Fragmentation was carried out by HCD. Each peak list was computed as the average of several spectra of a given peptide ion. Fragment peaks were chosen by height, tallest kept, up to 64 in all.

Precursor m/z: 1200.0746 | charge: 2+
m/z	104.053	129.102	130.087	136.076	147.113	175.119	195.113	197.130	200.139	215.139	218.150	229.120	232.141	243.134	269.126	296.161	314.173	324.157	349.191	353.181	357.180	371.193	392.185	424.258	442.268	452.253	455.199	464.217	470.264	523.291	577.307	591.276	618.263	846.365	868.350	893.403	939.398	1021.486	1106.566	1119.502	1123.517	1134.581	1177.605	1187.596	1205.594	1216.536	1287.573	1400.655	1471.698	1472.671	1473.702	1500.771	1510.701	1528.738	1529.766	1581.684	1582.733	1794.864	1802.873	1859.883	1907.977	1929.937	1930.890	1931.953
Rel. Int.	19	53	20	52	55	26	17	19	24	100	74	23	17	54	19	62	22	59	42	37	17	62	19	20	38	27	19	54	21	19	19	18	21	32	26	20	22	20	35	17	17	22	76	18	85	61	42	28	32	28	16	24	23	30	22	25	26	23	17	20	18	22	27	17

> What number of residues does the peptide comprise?
23 residues.

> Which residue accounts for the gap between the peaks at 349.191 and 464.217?
The step is 115.026; aspartate (D) has residue mass 115.027 and matches it.

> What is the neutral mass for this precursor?
2398.135 Da, from (m/z − 1.00728) × 2.

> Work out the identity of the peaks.
104.053: Imm-M
129.102: y1-H2O
130.087: y1-NH3
136.076: Imm-Y
147.113: y1
195.113: int PP
200.139: y2-H2O
215.139: a2
218.150: y2
229.120: int ID
243.134: b2
296.161: b3-H2O
314.173: b3
349.191: y3
353.181: b4-H2O
371.193: b4
392.185: int YID
442.268: a5
452.253: b5-H2O
464.217: y4
470.264: b5
523.291: b6-H2O
577.307: y5
1216.536: y10
1287.573: y11
1400.655: y12
1471.698: y13
1500.771: a16
1528.738: b16
1529.766: b16 isotope

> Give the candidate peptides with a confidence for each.
1. ELAGVAGC(+57.02)AVAIAPPEMYIDMAK plus a sodium ion in place of a proton (+21.982 Da), site not determined - confident, 99%

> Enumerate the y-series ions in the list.
y1, y2, y3, y4, y5, y10, y11, y12 and y13.

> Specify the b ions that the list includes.
b2, b3, b4, b5 and b16.

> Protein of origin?
Triosephosphate isomerase (tpiA, P0A858), residues 29 to 51.